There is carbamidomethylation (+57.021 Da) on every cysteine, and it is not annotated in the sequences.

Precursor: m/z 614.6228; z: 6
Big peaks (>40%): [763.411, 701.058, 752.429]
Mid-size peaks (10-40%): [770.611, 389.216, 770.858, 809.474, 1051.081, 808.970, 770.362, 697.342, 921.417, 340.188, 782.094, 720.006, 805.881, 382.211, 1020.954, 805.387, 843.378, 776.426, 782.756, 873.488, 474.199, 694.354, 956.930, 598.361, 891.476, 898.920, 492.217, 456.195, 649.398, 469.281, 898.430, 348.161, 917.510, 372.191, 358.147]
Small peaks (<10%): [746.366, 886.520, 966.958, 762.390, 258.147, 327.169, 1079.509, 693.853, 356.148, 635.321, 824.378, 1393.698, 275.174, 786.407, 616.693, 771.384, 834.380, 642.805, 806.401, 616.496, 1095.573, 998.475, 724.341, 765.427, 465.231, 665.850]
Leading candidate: GSTVM[+15.9949]IPSYALHHDPQHWSEPEEFQPERFSK [high]
Modified residues: oxidation on M5
Elemental formula: C165H236N44O51S
Calculated monoisotopic mass: 3681.6947 Da
Share of listed intensity explained: 28%
Cleavages seen: 8 of 30
Taxon: Mus musculus
Precursor neutral mass: 3681.693 Da
Fragment assignments:
763.411	y6
382.211	y6 2+
891.476	y7
1393.698	y11
697.342	y11 2+
465.231	y11 3+
805.387	y13 2+
898.430	y14 2+
966.958	y15 2+
1079.509	y17 2+
720.006	y17 3+
492.217	b5
327.169	b4-H2O
474.199	b5-H2O
771.384	b8-H2O
348.161	internal TVM[+15.9949]
356.148	internal EPE

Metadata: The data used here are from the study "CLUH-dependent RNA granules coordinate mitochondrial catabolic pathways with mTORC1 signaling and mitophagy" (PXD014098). Source organism: Mus musculus. The sample: material: primary hepatocytes; genotype: liver-specific Cluh knockout. Proteins were cut into peptides with trypsin. These are HCD spectra acquired on Q Exactive.